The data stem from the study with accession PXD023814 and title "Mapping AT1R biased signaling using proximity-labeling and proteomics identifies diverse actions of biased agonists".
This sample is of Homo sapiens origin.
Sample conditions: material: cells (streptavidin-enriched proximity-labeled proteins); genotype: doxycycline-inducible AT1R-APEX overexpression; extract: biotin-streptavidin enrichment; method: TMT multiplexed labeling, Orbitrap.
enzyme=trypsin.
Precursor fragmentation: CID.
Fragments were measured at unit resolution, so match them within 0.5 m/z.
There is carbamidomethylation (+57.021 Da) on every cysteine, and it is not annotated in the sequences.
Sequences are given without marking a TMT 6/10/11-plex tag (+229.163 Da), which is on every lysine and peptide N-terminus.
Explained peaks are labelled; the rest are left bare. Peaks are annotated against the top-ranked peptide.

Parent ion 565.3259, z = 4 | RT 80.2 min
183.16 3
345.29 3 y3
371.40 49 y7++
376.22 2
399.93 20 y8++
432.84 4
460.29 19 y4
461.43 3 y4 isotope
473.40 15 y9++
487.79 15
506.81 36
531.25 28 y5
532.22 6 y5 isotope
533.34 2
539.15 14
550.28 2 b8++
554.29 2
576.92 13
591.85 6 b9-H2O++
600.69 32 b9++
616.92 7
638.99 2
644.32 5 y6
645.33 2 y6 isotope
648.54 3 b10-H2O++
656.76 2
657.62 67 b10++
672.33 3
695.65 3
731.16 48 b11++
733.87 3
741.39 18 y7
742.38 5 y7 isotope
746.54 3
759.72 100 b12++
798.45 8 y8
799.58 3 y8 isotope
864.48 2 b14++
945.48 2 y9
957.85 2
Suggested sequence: EAGFLRPVTIFGPIADVAR (99%)
Mods: only the fixed ones
Formula: C102[13C]4H169N26[15N]O27
Theoretical neutral mass: 2257.2786 Da
Intensity explained: 79%
Backbone bonds with an ion: 9 of 18
Organism: Homo sapiens
Residues the ladder does not order: E1-V8, V17-R19